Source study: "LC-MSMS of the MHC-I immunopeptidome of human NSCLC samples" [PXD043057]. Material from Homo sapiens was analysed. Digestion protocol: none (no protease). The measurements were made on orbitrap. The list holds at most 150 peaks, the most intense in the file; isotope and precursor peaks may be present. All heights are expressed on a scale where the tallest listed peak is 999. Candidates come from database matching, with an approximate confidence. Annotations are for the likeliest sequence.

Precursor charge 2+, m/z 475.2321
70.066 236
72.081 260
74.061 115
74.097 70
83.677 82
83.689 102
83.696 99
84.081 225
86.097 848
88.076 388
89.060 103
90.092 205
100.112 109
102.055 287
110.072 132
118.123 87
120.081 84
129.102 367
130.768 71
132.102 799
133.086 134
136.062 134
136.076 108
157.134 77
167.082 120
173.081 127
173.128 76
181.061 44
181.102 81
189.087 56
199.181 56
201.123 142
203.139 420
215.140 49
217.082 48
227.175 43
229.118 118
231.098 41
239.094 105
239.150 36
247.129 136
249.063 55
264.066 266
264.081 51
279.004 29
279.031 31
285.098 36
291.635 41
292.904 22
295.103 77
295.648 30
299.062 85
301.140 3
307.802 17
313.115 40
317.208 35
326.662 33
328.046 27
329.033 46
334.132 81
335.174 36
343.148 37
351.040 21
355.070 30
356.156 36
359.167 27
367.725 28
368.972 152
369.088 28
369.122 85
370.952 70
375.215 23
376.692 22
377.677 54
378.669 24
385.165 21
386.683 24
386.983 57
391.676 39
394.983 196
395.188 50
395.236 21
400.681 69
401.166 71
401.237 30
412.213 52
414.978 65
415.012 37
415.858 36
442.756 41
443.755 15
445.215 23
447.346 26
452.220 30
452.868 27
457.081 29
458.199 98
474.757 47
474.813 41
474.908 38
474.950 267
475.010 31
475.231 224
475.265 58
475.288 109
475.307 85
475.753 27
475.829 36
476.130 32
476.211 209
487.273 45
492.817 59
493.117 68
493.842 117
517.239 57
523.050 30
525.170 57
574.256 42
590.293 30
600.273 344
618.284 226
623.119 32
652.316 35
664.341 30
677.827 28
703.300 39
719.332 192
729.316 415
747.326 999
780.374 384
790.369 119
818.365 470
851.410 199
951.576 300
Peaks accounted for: 132.102 [y1 +L] | 203.139 [y2 +A] | 359.167 [b3 +SRD] | 517.239 [b5 +TG] | 618.284 [b6 +T] | 747.326 [b7 +E] | 818.365 [b8 +A] | 600.273 [b6-H2O] | 729.316 [b7-H2O] | 400.681 [b8-H2O++] | 590.293 [a6] | 719.332 [a7] | 790.369 [a8] | 475.231 [precursor++] | 74.061 [immonium T] | 86.097 [immonium L/I] | 102.055 [immonium E]
Interpretation: SRDTGTEAL
Reliability: very likely
Runners-up: none
PTMs: none | Formula: C37H64N12O17 | Theoretical neutral mass: 948.4512 Da | Intensity explained: 37% | Source protein: Protein PRRC2A (PRRC2A, P48634)